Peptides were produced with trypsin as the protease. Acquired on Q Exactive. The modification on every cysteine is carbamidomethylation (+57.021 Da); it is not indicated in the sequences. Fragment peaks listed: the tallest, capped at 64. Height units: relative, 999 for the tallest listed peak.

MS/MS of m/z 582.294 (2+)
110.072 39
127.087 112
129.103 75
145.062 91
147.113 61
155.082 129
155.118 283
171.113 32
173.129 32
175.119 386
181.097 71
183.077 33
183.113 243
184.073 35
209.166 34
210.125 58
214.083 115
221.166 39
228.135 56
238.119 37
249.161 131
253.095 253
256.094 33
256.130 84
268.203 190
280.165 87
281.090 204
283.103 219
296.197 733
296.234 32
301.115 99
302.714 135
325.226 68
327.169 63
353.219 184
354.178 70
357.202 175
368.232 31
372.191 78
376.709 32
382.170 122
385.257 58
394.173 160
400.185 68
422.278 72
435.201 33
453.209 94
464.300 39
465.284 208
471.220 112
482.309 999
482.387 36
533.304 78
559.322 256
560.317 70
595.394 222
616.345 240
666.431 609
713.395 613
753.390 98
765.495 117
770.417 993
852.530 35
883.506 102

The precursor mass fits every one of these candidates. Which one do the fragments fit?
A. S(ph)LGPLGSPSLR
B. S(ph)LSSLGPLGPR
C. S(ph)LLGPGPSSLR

C: S(ph)LLGPGPSSLR. Looking at matched b and y ions, we get 6 for A, 3 for B and 10 for C.

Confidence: secure
Ion assignments:
127.087  int(GP-CO)
155.082  int(GP)
171.113  int(LG)
175.119  y1
183.113  b2-H3PO4
253.095  a2
280.165  y5++
281.090  b2
296.197  b3-H3PO4
353.219  b4-H3PO4
357.202  y7++
376.709  y8-H2O++
394.173  b3
533.304  precursor-H3PO4++
559.322  y5
616.345  y6
713.395  y7
753.390  y8-NH3
770.417  y8
883.506  y9